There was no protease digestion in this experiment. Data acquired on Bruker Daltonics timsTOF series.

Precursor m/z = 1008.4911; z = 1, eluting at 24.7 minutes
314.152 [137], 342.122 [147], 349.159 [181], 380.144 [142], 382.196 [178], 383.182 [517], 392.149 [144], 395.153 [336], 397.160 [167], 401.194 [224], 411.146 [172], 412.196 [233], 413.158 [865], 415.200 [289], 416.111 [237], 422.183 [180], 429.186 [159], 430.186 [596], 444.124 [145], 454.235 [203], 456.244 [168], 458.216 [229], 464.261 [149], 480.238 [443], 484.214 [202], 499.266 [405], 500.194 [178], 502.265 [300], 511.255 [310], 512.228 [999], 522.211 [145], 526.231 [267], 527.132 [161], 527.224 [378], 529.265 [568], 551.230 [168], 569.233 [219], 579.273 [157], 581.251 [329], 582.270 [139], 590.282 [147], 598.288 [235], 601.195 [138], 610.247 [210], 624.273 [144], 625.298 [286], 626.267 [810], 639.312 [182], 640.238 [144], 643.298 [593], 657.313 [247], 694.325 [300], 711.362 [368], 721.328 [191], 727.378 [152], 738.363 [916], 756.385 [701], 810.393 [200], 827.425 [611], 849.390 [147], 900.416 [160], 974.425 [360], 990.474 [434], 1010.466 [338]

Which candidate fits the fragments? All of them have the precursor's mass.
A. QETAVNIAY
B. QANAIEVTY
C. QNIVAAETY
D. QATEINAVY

Option A: QETAVNIAY. Matching b and y ions: 6 for A, 4 for B, 1 for C and 3 for D.

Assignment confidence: 99%
Fragment assignments: {"401.194": "internal ETAV", "412.196": "b4-H2O", "413.158": "b4-NH3", "430.186": "b4", "480.238": "y4", "511.255": "b5-H2O", "512.228": "b5-NH3", "529.265": "b5", "625.298": "b6-H2O", "626.267": "b6-NH3", "643.298": "b6", "738.363": "b7-H2O", "756.385": "b7", "810.393": "b8-NH3", "827.425": "b8", "990.474": "precursor-H2O"}